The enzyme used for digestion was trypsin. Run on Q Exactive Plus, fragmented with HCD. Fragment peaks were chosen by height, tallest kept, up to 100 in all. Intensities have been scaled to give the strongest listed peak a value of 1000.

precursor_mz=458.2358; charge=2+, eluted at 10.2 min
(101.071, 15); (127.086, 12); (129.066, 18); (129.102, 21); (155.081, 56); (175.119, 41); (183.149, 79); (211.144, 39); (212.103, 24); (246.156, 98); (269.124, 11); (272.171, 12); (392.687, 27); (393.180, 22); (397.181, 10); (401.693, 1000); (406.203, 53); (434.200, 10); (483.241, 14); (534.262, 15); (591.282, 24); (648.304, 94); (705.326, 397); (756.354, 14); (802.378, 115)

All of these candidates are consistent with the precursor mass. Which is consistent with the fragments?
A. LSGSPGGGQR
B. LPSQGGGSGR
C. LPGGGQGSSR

LPGGGQGSSR, labeled C. Series b and y, matched ions: 3 for A, 5 for B and 9 for C.

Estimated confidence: confident
Fragment matches: 101.071 = Imm-Q, 127.086 = PG-CO internal, 155.081 = PG internal, 175.119 = y1+, 183.149 = a2+, 211.144 = b2+, 212.103 = PGG internal, 269.124 = PGGG internal, 392.687 = y9-H2O++, 393.180 = y9-NH3++, 397.181 = PGGGQ internal, 401.693 = y9++, 406.203 = y4+, 534.262 = y5+, 591.282 = y6+, 648.304 = y7+, 705.326 = y8+, 802.378 = y9+